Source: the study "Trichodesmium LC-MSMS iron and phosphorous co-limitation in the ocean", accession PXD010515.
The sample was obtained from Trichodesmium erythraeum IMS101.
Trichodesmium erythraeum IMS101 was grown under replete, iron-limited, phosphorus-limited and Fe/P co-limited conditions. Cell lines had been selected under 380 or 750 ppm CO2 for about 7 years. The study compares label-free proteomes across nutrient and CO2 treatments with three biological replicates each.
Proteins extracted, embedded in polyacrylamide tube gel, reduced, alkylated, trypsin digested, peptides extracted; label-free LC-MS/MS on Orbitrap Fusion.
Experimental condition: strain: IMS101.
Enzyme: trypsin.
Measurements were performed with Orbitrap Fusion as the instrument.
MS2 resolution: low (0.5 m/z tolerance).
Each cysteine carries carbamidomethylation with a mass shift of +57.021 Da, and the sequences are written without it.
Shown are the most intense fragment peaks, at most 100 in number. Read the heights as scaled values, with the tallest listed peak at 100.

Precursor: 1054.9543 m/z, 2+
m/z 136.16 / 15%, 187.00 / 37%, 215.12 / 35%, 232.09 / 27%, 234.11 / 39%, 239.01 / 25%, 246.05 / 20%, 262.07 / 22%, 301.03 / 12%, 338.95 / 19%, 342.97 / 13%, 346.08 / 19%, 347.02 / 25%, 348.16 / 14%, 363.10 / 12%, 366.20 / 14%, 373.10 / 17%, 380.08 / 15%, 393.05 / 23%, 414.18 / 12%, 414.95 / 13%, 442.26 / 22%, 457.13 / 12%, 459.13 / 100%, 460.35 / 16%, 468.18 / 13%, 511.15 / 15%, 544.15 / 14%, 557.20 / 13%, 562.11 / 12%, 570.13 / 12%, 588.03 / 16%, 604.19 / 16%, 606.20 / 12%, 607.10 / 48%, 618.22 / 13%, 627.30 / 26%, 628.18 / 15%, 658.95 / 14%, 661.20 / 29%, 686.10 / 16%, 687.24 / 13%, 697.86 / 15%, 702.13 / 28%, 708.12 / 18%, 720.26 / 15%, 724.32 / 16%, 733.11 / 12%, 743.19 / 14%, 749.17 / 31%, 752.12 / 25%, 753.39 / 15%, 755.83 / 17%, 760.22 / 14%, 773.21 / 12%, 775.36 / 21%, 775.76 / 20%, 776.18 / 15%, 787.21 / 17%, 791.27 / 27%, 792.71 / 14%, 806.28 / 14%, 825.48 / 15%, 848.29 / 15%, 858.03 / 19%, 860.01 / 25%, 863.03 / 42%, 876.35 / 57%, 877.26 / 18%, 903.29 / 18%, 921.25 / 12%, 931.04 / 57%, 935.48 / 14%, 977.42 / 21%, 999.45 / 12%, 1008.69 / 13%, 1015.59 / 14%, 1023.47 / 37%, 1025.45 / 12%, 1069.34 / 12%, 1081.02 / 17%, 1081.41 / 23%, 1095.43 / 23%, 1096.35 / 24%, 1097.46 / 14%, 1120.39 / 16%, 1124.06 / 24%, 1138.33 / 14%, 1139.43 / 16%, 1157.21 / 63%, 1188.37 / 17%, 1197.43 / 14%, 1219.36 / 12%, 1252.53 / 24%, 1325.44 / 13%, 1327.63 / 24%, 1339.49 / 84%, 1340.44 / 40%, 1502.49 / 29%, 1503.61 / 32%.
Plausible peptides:
#1 DVMNFYSNDFTNSDGLNR	very strong
Monoisotopic mass: 2107.8905 Da; Mass error: +1.7 ppm; Explained intensity: 31%; Measured neutral mass: 2107.894 Da
Peak assignments:
a2	187.00
b2	215.12
b3	346.08
y4	459.13
y5-NH3	557.20
b5	607.10
y6	661.20
y7	775.36
y14++	825.48
y8	876.35
y8 isotope	877.26
y9	1023.47
b9-NH3	1069.34
y10-H2O	1120.39
y10	1138.33
y11	1252.53
y12	1339.49
y12 isotope	1340.44
y13	1502.49
y13 isotope	1503.61